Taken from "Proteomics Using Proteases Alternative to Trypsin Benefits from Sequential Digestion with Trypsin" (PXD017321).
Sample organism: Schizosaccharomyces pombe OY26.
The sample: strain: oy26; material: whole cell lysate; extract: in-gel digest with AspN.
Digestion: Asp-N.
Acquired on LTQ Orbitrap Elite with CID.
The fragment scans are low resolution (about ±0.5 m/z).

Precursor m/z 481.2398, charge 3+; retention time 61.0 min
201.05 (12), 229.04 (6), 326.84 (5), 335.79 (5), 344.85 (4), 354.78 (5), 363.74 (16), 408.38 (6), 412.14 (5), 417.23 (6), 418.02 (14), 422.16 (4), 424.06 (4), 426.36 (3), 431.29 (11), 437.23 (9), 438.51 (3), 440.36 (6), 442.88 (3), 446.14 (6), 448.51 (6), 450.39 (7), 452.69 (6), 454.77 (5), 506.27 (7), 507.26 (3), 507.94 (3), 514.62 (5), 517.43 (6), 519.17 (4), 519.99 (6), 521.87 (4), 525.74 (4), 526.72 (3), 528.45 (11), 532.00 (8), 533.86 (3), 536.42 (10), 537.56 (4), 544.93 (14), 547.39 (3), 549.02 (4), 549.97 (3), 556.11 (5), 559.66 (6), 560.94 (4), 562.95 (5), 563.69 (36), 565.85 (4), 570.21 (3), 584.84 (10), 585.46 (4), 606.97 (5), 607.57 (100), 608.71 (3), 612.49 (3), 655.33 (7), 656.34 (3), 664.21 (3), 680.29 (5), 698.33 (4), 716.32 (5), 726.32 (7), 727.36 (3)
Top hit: DGTGGKSIYGSRFP
Estimated probability: 90%
Alternative assignments: none
Molecular formula: C63H96N18O21; Calculated mass: 1440.6997 Da; Precursor error: -1.5 ppm; Matched intensity: 23%; Cleavages seen: 4 of 13; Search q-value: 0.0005; Protein: Peptidyl-prolyl cis-trans isomerase B (cyp4, O94273); Position in protein: 94-107; Order not fixed by the main ion series: D1-T3, G4-I8, S11-P14
Labelled peaks:
ion	m/z
y5	563.69
y6++	363.74
y12-H2O+++	418.02
b9-H2O++	431.29
y11++	584.84
y4	506.27
y6	726.32
b8	716.32
y6 M+1	727.36
y4 M+1	507.26